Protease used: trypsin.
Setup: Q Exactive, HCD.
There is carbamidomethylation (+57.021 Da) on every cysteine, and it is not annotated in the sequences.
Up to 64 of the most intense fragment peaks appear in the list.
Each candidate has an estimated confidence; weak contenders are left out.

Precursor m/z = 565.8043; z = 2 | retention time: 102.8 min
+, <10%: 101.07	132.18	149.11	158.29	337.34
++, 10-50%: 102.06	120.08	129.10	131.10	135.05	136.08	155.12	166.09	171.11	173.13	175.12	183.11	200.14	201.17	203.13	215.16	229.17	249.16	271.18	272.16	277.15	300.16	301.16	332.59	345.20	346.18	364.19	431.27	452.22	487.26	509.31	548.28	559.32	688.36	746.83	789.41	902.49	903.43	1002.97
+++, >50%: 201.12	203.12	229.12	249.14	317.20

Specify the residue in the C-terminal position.
Arginine (R).

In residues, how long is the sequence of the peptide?
It has 10 residues.

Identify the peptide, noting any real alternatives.
  VEITEAALER, 0.99

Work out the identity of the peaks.
102.06,immonium E
175.12,y1
201.12,a2
229.12,b2
559.32,y5
688.36,y6
789.41,y7
902.49,y8

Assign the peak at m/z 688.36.
The ion observed at m/z 688.36 is y6. It represents the last 6 residues (EAALER), charge 1+.

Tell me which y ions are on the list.
y1, y5, y6, y7 and y8.